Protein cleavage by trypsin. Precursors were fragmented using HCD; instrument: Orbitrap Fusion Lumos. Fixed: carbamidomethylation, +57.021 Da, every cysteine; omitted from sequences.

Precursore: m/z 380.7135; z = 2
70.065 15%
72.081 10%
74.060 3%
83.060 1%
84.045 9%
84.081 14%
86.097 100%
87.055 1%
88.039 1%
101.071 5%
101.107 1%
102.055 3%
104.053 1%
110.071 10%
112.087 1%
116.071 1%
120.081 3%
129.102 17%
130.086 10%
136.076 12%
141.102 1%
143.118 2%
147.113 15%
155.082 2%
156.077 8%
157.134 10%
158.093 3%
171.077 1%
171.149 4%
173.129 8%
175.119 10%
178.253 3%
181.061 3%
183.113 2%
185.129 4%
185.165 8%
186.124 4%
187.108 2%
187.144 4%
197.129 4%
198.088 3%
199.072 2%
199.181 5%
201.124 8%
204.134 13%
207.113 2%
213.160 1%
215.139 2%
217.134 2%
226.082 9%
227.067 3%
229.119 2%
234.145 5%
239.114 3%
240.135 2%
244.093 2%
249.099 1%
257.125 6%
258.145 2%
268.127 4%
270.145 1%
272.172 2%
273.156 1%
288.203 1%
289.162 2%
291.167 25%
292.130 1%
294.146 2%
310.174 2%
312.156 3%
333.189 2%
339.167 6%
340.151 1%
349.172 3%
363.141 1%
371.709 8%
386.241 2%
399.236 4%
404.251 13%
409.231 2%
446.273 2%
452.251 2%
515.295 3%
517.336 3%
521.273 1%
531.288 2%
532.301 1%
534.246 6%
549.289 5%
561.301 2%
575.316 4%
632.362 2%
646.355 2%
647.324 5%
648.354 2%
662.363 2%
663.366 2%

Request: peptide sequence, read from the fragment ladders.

The precursor m/z of 380.7135 at charge 2+ translates to a neutral mass of 759.412 Da.

y series, read from the C-terminus, beginning at water plus a proton (19.018):
y1 147.113: +128.095 = K
y2 204.134: +57.021 = G
y3 291.167: +87.033 = S
y4 404.251: +113.084 = L/I
y5 517.336: +113.085 = L/I
y6 632.362: +115.026 = D
Remainder from the last y ion to MH+: 128.06 = Q

The peptide QDILSGK is the match, with a theoretical mass of 759.413 Da. The mass differences alone cannot distinguish L from I.

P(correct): 99%
Annotation:
mz,ion
84.045,imm(Q-NH3)
84.081,imm(K-NH3)
86.097,imm(L/I)
88.039,imm(D)
101.071,a1
101.107,imm(K)
129.102,y1-H2O
130.086,y1-NH3
147.113,y1
173.129,int LS-CO
183.113,int LS-H2O
186.124,y2-H2O
187.108,y2-NH3
201.124,int LS
204.134,y2
226.082,b2-H2O
227.067,b2-NH3
229.119,int DI
240.135,int LSG-H2O
244.093,b2
258.145,int LSG
273.156,y3-H2O
291.167,y3
339.167,b3-H2O
340.151,b3-NH3
371.709,prec-H2O²⁺
386.241,y4-H2O
404.251,y4
452.251,b4-H2O
517.336,y5
632.362,y6